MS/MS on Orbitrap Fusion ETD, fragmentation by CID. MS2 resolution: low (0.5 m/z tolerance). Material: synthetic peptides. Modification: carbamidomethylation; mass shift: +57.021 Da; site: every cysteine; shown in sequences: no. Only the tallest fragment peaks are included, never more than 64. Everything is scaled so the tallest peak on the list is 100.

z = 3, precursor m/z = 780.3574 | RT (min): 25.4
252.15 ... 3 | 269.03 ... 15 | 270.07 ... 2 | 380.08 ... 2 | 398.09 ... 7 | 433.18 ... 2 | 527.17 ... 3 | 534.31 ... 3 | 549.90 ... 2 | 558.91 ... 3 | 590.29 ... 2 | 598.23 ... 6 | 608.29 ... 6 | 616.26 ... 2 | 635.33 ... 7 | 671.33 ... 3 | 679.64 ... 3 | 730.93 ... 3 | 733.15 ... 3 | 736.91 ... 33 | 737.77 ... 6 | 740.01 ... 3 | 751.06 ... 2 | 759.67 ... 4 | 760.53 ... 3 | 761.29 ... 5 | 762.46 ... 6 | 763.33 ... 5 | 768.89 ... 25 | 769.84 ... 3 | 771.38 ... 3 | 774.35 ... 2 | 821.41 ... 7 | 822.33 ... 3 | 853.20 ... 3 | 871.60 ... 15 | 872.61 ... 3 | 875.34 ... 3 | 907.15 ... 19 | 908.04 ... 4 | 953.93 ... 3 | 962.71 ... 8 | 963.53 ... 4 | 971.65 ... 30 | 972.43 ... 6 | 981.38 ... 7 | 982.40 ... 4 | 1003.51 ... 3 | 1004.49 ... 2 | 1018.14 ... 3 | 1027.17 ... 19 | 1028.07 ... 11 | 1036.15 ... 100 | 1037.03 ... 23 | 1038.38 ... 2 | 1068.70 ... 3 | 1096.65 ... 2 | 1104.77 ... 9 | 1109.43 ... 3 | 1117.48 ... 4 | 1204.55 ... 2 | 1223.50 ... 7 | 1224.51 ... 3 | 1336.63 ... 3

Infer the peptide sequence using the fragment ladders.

The precursor at m/z 780.3574, charge 3+, has a neutral mass of 2338.050 Da.

The y-ion series, read from the C-terminus, with a start of 19.018 (water plus a proton):
y ion 433.18: +414.16 = a gap, left open
y ion 534.31: +101.13 = T
y ion 635.33: +101.02 = T
y ion 821.41: +186.08 = W
y ion 981.38: +159.97 = C(+57.02)
y ion 1109.43: +128.05 = K/Q
y ion 1223.50: +114.07 = N
y ion 1336.63: +113.13 = L/I
Gap between the last y ion and the whole peptide (MH+): 1002.43 = a gap, left open

Take a proton (1.007) as the start and read the b series from the N-terminus:
b2 269.03: +268.02 = a gap that fits H + M (order open)
b3 398.09: +129.06 = E
b4 527.17: +129.08 = E
b5 598.23: +71.06 = A
b6 761.29: +163.06 = Y
b7 875.34: +114.05 = N
b8 1003.51: +128.17 = K/Q

Result: [268.02 Da]EEAYN(K/Q)LN(K/Q)CWTT[414.16 Da], incomplete where a mass is shown. Each L may be isoleucine.

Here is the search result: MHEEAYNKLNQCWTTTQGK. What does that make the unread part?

- MH: calculated 268.099, observed 268.02
- TQGK: calculated 414.223, observed 414.16
Total: 2338.047 Da calculated, 2338.050 Da from the precursor.

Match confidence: very high, 99%
Fragment annotation:
y17++ 1036.15
y18+++ 736.91
y16++ 971.65
y15++ 907.15
y17-H2O++ 1027.17
b2+ 269.03
y14++ 871.60
y18++ 1104.77
y16-H2O++ 962.71
y7+ 821.41
y8+ 981.38
b3+ 398.09
y6+ 635.33
y10+ 1223.50
b5+ 598.23
b6+ 761.29
y8+ isotope 982.40
b4+ 527.17
y9+ 1109.43
b15++ 953.93
y5+ 534.31
b8+ 1003.51
y10+ isotope 1224.51
b9++ 558.91
y11+ 1336.63
y7+ isotope 822.33
b7+ 875.34
b3-H2O+ 380.08
y4+ 433.18